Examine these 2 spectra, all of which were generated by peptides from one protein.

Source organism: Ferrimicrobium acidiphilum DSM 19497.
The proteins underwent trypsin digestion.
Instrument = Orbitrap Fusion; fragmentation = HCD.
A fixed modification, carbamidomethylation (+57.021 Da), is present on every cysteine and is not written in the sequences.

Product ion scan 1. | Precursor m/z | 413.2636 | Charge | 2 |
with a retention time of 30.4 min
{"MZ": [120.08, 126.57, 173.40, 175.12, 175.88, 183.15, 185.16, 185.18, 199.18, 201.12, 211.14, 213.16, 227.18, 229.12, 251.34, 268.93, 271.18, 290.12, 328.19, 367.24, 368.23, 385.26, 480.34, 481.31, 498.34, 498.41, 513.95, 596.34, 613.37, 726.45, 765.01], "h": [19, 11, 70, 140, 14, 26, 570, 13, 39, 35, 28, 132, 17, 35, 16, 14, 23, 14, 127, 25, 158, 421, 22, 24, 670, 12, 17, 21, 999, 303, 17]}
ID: VLN(+0.98)IPLR 0.99
Ions assigned:
| m/z | ion |
|---|---|
| 175.12 | y1 |
| 183.15 | int(IP-CO) |
| 185.16 | a2 |
| 201.12 | int(LN(+0.98)-CO) |
| 211.14 | int(IP) |
| 213.16 | b2 |
| 229.12 | int(LN(+0.98)) |
| 271.18 | y2-NH3 |
| 328.19 | b3 |
| 368.23 | y3-NH3 |
| 385.26 | y3 |
| 481.31 | y4-NH3 |
| 498.34 | y4 |
| 596.34 | y5-NH3 |
| 613.37 | y5 |
| 726.45 | y6 |

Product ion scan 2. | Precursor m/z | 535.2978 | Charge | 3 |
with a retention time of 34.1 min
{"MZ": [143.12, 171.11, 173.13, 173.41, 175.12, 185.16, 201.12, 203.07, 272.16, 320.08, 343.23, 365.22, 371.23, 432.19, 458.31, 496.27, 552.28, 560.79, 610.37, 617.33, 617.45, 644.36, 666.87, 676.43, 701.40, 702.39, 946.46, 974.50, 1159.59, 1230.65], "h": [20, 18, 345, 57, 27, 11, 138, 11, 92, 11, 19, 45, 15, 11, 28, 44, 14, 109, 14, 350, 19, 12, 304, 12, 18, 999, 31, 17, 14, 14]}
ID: SLAVIEFN(+0.98)RDIVAR 0.98
Ions assigned:
| m/z | ion |
|---|---|
| 143.12 | int(AV-CO) |
| 171.11 | int(AV) |
| 173.13 | a2 |
| 175.12 | y1 |
| 201.12 | b2 |
| 272.16 | b3 |
| 343.23 | a4 |
| 365.22 | y6++ |
| 371.23 | b4 |
| 458.31 | y4 |
| 496.27 | y8++ |
| 552.28 | y9-NH3++ |
| 560.79 | y9++ |
| 617.33 | y10++ |
| 666.87 | y11++ |
| 702.39 | y12++ |
| 974.50 | y8-NH3 |

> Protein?
Small ribosomal subunit protein uS4 (rpsD, A0A0D8FYR5).

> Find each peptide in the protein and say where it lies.
SLAVIEFNRDIVAR (154-167), VLNIPLR (184-190).

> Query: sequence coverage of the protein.
21/208 residues (10%).